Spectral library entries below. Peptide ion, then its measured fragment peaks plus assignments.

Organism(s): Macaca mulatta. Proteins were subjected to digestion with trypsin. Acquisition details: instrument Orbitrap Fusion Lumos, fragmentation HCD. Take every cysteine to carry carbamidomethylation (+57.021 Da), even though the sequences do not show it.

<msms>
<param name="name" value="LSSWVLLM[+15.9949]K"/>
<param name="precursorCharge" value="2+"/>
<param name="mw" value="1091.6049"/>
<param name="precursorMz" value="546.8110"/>
<moz>120.081 129.103 130.065 147.113 155.118 173.129 175.087 178.204 178.224 183.113 183.149 201.124 262.118 270.147 278.154 290.115 294.150 391.239 407.232 410.092 437.748 456.325 476.799 490.801 502.269 504.322 520.313 589.300 603.391 619.388 651.374 705.352 799.954 805.467 834.397 881.536 883.536 892.499 944.526 979.531</moz>
<y>12.6 17.4 8.8 21.6 10.8 66.5 10.1 32.8 24.2 10.9 16.9 43.7 8.8 15.0 22.8 15.5 9.8 24.9 12.6 9.3 15.4 9.3 10.0 19.4 14.3 33.5 15.3 11.4 36.2 22.2 9.2 15.0 8.5 25.3 34.2 8.4 13.4 100.0 9.4 88.6</y>
<label>"" "y1-H2O" "" "y1" "" "a2" "" "" "" "b2-H2O" "" "b2" "" "b3-H2O" "" "" "y2" "" "y3" "" "y7-H2O++" "" "" "" "" "" "y4" "" "" "y5" "" "" "" "y6" "" "" "" "y7" "" "y8"</label>
</msms>
Confidence in the match: fairly confident, 90%
Other possibilities: LSSW[+15.9949]VLLMK (doubtful, 10%)

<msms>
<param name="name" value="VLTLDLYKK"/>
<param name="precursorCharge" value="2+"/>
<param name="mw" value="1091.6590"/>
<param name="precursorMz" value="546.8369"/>
<moz>110.071 120.081 129.102 130.086 136.076 147.113 157.133 175.120 178.200 178.219 185.165 187.145 213.160 215.139 275.208 292.166 296.198 314.208 330.167 392.178 431.756 438.272 440.763 443.251 488.300 497.304 537.832 543.798 551.356 590.331 600.346 606.316 666.384 779.466 862.506 880.515 890.495 909.397 975.584 993.597</moz>
<y>3.2 3.4 15.5 3.7 4.4 6.6 4.8 4.1 6.9 15.9 64.8 7.5 29.0 6.2 8.0 6.2 3.6 7.3 4.3 2.9 3.9 7.4 11.3 5.1 7.1 12.3 11.2 5.0 8.6 4.5 3.9 3.7 17.5 21.7 4.0 100.0 3.0 2.6 3.7 17.0</y>
<label>"" "" "y1-H2O" "y1-NH3" "imm(Y)" "y1" "" "" "" "" "a2" "int LT-CO" "b2" "int LT" "y2" "int YK" "b3-H2O" "b3" "int TLD" "" "y7-H2O++" "y3" "y7++" "int LTLD" "y8-H2O++" "y8++" "precursor-H2O++" "" "y4" "" "" "" "y5" "y6" "y7-H2O" "y7" "" "" "y8-H2O" "y8"</label>
</msms>
Confidence in the match: confident, 99%